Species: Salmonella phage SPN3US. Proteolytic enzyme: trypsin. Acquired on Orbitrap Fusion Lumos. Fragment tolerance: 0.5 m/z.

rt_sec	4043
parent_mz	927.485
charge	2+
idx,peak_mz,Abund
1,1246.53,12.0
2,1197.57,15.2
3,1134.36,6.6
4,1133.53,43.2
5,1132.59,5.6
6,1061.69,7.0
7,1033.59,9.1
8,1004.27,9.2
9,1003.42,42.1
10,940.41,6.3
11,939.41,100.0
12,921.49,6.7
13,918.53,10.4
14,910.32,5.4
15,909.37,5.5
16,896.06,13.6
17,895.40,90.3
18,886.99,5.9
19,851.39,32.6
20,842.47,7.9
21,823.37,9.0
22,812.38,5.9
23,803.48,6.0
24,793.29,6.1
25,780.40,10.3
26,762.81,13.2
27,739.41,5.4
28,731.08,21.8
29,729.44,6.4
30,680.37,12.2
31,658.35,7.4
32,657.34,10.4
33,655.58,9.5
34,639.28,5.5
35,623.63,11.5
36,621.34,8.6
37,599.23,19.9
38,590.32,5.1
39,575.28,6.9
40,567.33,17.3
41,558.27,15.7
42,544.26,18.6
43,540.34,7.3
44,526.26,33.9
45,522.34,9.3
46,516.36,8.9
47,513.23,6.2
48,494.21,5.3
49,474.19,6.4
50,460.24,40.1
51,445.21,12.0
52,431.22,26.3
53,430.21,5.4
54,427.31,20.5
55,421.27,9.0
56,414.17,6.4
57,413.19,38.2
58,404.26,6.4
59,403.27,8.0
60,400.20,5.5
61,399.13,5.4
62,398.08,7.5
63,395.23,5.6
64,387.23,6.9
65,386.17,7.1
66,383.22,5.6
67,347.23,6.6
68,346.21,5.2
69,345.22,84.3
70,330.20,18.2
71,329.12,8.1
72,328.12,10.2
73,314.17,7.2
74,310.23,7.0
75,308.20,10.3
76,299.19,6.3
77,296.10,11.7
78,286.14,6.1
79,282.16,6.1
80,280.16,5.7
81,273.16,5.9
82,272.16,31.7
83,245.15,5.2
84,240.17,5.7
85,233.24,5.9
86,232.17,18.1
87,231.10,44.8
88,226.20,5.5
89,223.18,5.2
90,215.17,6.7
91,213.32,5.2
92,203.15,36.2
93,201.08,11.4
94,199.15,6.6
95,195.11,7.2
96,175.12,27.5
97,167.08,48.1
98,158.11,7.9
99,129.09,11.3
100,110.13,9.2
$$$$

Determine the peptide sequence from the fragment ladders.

At charge 2+, a precursor m/z of 927.485 gives a neutral mass of 1852.955 Da.

With water plus a proton (19.018) as the starting point, the y ladder from the C-terminus reads:
y1 175.12: +156.10 = R
y3 345.22: +170.10 = a mass that would fit A + V, or G + L/I
y4 460.24: +115.02 = D
y5 575.28: +115.04 = D
y7 793.29: +218.01 = a mass that would fit A + F, or A + M(+15.99), or M + S
y9 1003.42: +210.13 = a mass that would fit L/I + P
y10 1197.57: +194.15 = H(+57.02)
Step from the final y ion to the whole peptide (MH+): 656.39 = a stretch that the mass alone does not identify

From the N-terminus, the b series, with one proton (1.007) as its origin:
b2 231.10: +230.09 = a mass that would fit D + D, or E + T, or M + V
b3 330.20: +99.10 = V
b4 431.22: +101.02 = T
b5 544.26: +113.04 = L/I
b6 657.34: +113.08 = L/I
b7 851.39: +194.05 = H(+57.02)
b9 1061.69: +210.30 = a mass that would fit L/I + P
b10 1132.59: +70.90 = A

The complement of y 575.28 lies 147.10 from b 1132.59: perhaps F, or M(+15.99)

What the steps support is [gap 230.09]VTLLH[Carbamidomethyl][gap 210.30]A[gap 147.10]DD[gap 170.10]R; they leave the rest open. Each L may be isoleucine.

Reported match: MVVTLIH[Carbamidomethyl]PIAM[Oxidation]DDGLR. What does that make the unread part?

The gap of 230.09 is MV, calculated 230.109.
The gap of 210.30 is PI, calculated 210.137.
The gap of 147.10 is M[Oxidation], calculated 147.035.
The gap of 170.10 is GL, calculated 170.106.
Whole peptide: calculated 1852.954 Da, measured 1852.955.

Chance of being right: 0.90
Fragment assignments:
| m/z | ion |
|---|---|
| 158.11 | y(1)-NH3 |
| 175.12 | y(1) |
| 203.15 | a(2) |
| 231.10 | b(2) |
| 328.12 | y(3)-NH3 |
| 330.20 | b(3) |
| 345.22 | y(3) |
| 403.27 | a(4) |
| 413.19 | b(4)-H2O |
| 431.22 | b(4) |
| 460.24 | y(4) |
| 516.36 | a(5) |
| 526.26 | b(5)-H2O |
| 544.26 | b(5) |
| 558.27 | y(5)-NH3 |
| 575.28 | y(5) |
| 599.23 | y(10)++ |
| 657.34 | b(6) |
| 762.81 | y(13)++ |
| 793.29 | y(7) |
| 812.38 | y(14)++ |
| 851.39 | b(7) |
| 918.53 | precursor-H2O++ |
| 1003.42 | y(9) |
| 1004.27 | y(9) iso1 |
| 1033.59 | a(9) |
| 1061.69 | b(9) |
| 1132.59 | b(10) |
| 1197.57 | y(10) |